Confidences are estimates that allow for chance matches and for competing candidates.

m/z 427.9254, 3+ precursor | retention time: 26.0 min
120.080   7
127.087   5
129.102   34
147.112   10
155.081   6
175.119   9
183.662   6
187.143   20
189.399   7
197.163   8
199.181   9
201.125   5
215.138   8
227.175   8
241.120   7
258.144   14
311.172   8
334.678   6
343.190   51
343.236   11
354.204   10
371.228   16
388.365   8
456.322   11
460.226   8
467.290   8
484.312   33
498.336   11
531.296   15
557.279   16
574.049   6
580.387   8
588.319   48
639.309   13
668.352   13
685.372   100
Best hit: KELLLPGNNRK (99%)
Mods: none
Molecular formula: C56H100N18O16
Precursor mass error: -1.6 ppm
Share of listed intensity explained: 72%
Bond coverage: 7 of 10
From protein: Intercellular adhesion molecule 1 (ICAM1, P05362)
Location: 67-77
Precursor neutral mass: 1280.754 Da
Order not fixed by the main ion series: K1-E2, N8-R10
Peak annotations: y1 +K at 147.11, y4 +NNR at 531.30, y5 +G at 588.32, y6 +P at 685.37, y6 2+ at 343.19, b2 +KE at 258.14, b3 +L at 371.23, b4 +L at 484.31, y1-H2O at 129.10, y6-NH3 at 668.35, y6-NH3 2+ at 334.68, b2-NH3 at 241.12, b3-NH3 at 354.20, b4-NH3 at 467.29, a3 at 343.24, int. PG-CO at 127.09, int. PG at 155.08, int. LL-CO at 199.18, int. LL at 227.18

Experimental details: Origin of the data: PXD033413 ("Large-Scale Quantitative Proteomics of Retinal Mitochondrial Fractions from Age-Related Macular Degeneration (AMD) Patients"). The analysed material came from Homo sapiens. The sample: material: retinal pigment epithelium, organelle-enriched fraction; clinical group: early AMD (Minnesota Grading System stage 2). Proteolytic enzyme: trypsin. Spectrometer: Orbitrap Fusion Lumos.